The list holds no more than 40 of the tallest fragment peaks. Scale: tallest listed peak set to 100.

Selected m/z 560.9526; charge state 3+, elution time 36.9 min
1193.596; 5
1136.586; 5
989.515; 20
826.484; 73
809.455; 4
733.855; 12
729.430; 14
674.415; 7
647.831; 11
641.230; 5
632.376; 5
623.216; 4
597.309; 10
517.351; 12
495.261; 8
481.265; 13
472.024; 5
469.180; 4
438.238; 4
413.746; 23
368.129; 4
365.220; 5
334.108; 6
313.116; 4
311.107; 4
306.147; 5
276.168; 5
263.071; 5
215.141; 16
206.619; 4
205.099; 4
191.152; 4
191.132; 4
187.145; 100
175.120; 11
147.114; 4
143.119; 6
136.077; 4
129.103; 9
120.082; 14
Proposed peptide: TLGDTGFM[+31.9898]PPDKITR - 0.90
Chemical formula: C72H117N19O25S; Calculated monoisotopic mass: 1679.8189 Da; Protein's organism: Homo sapiens; Observed mass: 1679.836 Da
Interpreted peaks:
120.082 immonium F
175.120 y1
187.145 a2
205.099 GF internal
215.141 b2
276.168 y2
306.147 TGF internal
311.107 FM[+31.9898] internal
365.220 y6(2+)
368.129 GFM[+31.9898] internal
413.746 y7(2+)
438.238 PPDK internal
469.180 TGFM[+31.9898] internal
495.261 y8(2+)
517.351 y4
597.309 y10(2+)
632.376 y5
647.831 y11(2+)
729.430 y6
733.855 y13(2+)
809.455 y7-NH3
826.484 y7
989.515 y8
1136.586 y9
1193.596 y10

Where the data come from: Origin (species): Homo sapiens. The sample: strain: HEK293T; material: cells; treatment: untreated; extract: tandem affinity purification (streptavidin and S-protein beads). Digestion: trypsin. Spectra from Q Exactive, fragmentation method HCD.